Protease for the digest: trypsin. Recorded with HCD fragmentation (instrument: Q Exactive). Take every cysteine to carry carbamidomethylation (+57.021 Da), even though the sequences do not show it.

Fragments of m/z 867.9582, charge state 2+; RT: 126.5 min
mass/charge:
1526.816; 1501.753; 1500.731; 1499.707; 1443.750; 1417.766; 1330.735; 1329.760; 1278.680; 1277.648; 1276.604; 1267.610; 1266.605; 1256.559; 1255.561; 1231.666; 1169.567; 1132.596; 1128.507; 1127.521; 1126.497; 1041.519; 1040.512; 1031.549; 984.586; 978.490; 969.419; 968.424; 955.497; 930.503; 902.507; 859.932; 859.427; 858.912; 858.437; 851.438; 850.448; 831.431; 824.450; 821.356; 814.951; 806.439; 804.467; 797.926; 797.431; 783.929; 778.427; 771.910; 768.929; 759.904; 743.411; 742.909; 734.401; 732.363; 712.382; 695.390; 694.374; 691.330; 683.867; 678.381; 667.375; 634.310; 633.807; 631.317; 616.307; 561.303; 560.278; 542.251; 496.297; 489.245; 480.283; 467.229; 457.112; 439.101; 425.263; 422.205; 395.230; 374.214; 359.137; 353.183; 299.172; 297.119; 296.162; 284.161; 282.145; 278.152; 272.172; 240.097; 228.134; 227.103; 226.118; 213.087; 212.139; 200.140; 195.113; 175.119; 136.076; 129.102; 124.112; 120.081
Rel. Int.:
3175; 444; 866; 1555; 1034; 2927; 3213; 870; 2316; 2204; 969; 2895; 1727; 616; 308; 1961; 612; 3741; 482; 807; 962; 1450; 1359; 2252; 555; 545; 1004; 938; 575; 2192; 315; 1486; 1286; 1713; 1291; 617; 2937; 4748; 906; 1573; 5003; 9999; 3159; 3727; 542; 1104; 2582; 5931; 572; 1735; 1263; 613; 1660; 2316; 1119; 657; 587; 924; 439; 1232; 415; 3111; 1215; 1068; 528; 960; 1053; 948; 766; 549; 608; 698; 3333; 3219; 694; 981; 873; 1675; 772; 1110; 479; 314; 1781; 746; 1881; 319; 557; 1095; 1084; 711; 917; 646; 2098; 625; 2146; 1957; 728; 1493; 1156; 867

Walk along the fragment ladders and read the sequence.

The 2+ precursor ion, m/z 867.9582, has neutral mass 1733.902 Da.

Beginning at water plus a proton (19.018), read the y ions from the C-terminus:
y1 175.119: +156.101 = R
y? 374.214: +199.095 = a gap that may be A + Q (this step gives no order)
y? 489.245: +115.031 = D
y? 560.278: +71.033 = A
y? 631.317: +71.039 = A
y? 732.363: +101.046 = T
y? 831.431: +99.068 = V
y? 930.503: +99.072 = V
y? 1031.549: +101.046 = T
y? 1132.596: +101.047 = T
y? 1231.666: +99.070 = V
y? 1330.735: +99.069 = V
y? 1417.766: +87.031 = S
Taking the last y ion from MH+ leaves 317.14 = a gap, not read here

Sequence with mass gaps: (317.14 Da)SVVTTVVTAAD(199.095 Da)R.

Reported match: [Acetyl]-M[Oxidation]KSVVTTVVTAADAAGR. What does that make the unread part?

[Acetyl]-M[Oxidation]K accounts for the 317.14 gap (calc. 317.141).
AAG accounts for the 199.095 gap (calc. 199.096).
Its calculated mass is 1733.898 Da, and the precursor gives 1733.902.

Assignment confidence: 98%
Annotation:
m/z 175.12: y1
m/z 374.21: y4
m/z 489.25: y5
m/z 560.28: y6
m/z 631.32: y7
m/z 732.36: y8
m/z 831.43: y9
m/z 930.50: y10
m/z 1031.55: y11
m/z 1132.60: y12
m/z 1231.67: y13
m/z 1330.74: y14
m/z 1417.77: y15